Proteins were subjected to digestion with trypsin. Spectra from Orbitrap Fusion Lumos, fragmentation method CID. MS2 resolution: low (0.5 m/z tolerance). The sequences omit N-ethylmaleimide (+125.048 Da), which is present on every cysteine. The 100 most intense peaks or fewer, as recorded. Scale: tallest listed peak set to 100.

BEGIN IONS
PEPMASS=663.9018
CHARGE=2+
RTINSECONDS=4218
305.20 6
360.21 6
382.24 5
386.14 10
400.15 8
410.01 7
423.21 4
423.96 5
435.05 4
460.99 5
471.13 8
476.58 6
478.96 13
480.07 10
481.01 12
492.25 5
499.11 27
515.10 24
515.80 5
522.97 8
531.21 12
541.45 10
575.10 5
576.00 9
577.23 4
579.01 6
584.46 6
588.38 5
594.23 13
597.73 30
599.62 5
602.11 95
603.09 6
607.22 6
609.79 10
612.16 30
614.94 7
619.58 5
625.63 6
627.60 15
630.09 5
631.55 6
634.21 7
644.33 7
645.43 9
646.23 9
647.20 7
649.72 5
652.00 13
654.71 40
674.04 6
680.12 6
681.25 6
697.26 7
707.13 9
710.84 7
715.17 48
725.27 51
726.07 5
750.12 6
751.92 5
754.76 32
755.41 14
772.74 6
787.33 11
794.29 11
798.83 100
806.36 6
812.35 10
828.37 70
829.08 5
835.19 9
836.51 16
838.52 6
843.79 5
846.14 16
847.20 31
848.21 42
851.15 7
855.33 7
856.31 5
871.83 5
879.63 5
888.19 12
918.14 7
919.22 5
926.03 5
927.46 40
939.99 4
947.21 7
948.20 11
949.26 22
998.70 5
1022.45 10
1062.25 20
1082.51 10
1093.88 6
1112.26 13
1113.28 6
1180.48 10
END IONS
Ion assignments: {"471.13": "a6", "481.01": "b6-18", "499.11": "b6", "515.10": "y5", "594.23": "b7-18", "602.11": "y6", "603.09": "y6+i", "607.22": "y13^2", "612.16": "b7", "654.71": "prec-18^2", "715.17": "y7", "725.27": "b8", "726.07": "b8+i", "794.29": "b9-18", "812.35": "b9", "828.37": "y8", "927.46": "y9", "1022.45": "b11", "1180.48": "b13"}
Best hit: IGASAVILSPIASK [99%]
Monoisotopic mass: 1325.7919 Da
Mass error: -2.1 ppm
Explained intensity: 39%
Cleavages seen: 8 of 13
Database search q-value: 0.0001
Order not shown by the fragments: G2-A5, P10-I11, A12-S13